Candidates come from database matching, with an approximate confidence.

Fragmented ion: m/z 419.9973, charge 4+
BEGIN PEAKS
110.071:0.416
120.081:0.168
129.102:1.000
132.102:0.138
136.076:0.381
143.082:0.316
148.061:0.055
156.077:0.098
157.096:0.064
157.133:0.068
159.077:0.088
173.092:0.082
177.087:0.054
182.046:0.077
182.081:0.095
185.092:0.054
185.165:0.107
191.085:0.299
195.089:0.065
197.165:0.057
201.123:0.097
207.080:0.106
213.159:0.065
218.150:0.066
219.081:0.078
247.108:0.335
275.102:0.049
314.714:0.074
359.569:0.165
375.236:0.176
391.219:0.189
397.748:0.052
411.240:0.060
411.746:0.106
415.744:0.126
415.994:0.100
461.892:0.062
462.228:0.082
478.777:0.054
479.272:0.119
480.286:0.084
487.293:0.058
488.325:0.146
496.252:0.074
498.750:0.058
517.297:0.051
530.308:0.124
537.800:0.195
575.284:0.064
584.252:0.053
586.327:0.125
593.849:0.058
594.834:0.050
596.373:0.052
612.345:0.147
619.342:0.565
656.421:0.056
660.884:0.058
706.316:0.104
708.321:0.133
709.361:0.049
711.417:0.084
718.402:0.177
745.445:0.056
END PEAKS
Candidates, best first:
1. KIDEDGKKFKIVRT, 0.90
Modifications: none
Mass error: -1.2 ppm
Share of listed intensity explained: 17%
Bonds covered: 6 of 13
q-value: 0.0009
Precursor neutral mass: 1675.960 Da
Residues whose order the peaks leave open: K1-I2, G6-K10, V12-T14
What each peak is: F immonium 120.081; y9(3+) 359.569; y3 375.236; prec-17(4+) 415.744; prec-17(4+)+i 415.994; y12(3+) 479.272; y4 488.325; b5-17 584.252; b10-18(2+) 586.327; y10(2+) 596.373; y11(2+) 660.884; y12(2+) 718.402

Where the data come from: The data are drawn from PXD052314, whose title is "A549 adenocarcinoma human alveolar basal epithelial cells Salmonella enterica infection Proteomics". Organisms in this study: Escherichia coli and Homo sapiens. The study asks whether proteasome-derived peptides act as antimicrobial defense peptides and how proteasome composition changes during bacterial infection. A549 lung epithelial cells were infected with Salmonella enterica for 1 or 4 hours in triplicate and analysed by whole-cell shotgun proteomics, peptidomics of proteasome-derived peptides (MAPP) and proteasome pull-down proteomics. A protease was not used on the sample before the peptides were measured. For these measurements the instrument was Orbitrap Exploris 480 and fragmentation was done by HCD.